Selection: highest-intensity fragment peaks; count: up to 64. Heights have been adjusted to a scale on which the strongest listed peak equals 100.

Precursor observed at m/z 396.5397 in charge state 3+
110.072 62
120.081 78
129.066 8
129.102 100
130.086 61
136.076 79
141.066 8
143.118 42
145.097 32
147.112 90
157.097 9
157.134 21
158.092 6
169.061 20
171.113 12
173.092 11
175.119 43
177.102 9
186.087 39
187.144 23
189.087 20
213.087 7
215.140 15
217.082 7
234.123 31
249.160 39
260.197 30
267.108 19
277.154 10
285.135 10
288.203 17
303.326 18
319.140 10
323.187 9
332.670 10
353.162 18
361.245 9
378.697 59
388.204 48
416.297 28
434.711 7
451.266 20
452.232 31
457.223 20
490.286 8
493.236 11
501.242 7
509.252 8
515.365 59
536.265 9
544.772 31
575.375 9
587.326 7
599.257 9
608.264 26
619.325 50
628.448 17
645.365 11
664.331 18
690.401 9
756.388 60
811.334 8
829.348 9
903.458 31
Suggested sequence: VANFHEETLK
How sure: high
Competing matches: none
Elemental formula: C53H82N14O17
Monoisotopic mass: 1186.5982 Da
Backbone bonds with an ion: 9 of 9
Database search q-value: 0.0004
Observed mass: 1186.597 Da
Residues the ladder does not order: none
Fragment annotation: 110.072 is H immonium, 120.081 is F immonium, 129.102 is y1-18, 130.086 is y1-17, 143.118 is a2, 147.112 is y1, 158.092 is int. AN-28, 171.113 is b2, 186.087 is int. AN, 187.144 is int. TL-28, 215.140 is int. TL, 260.197 is y2, 267.108 is int. HE, 285.135 is int. FH, 361.245 is y3, 378.697 is y6^2+, 452.232 is y7^2+, 490.286 is y4, 509.252 is y8^2+, 544.772 is y9^2+, 619.325 is y5, 756.388 is y6, 903.458 is y7

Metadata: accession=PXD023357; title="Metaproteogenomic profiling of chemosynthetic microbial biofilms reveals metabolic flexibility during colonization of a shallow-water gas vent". Sample details: organism: microbial mat metagenome (Epsilon- and Gammaproteobacteria); material: filamentous microbial biofilm; setting: shallow-water marine gas vent, about 3 m depth; extract: total protein, Laemmli buffer and urea, in-gel trypsin digest; method: label-free nanoLC-MS/MS, C18, Q Exactive HF, data-dependent acquisition. Protein digestion was performed with trypsin.